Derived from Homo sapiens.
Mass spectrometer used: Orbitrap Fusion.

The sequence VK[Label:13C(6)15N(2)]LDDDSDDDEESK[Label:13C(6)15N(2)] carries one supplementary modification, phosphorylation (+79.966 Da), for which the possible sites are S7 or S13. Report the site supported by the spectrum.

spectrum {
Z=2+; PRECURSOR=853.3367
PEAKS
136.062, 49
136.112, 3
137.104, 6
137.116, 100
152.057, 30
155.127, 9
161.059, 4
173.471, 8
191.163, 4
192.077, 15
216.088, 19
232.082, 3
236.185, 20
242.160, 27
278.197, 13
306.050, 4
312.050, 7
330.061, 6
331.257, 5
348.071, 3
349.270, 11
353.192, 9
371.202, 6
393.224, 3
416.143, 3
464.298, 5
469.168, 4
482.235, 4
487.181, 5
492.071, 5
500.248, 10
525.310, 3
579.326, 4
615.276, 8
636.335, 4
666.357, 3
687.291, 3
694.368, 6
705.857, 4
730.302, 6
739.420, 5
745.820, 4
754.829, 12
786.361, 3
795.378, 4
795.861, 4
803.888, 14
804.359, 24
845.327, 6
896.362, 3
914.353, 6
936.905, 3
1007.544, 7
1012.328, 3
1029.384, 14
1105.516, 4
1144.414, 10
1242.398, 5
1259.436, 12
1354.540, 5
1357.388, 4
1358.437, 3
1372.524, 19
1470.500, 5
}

The peptide is VK[Label:13C(6)15N(2)]LDDDS[Phospho]DDDEESK[Label:13C(6)15N(2)]; the site is S7. Fits S7, not S13: y2 at 242.160, y4 at 500.248 and y5 at 615.276.

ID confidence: 99%
What each peak is: 137.116 y1-H2O, 155.127 y1, 236.185 b2, 242.160 y2, 331.257 b3-H2O, 349.270 b3, 353.192 y3-H2O, 371.202 y3, 464.298 b4, 482.235 y4-H2O, 500.248 y4, 579.326 b5, 615.276 y5, 730.302 y6, 804.359 parent-H3PO4++, 845.327 y7, 914.353 y8-H3PO4, 1012.328 y8, 1029.384 y9-H3PO4, 1144.414 y10-H3PO4, 1242.398 y10, 1259.436 y11-H3PO4, 1372.524 y12-H3PO4, 1470.500 y12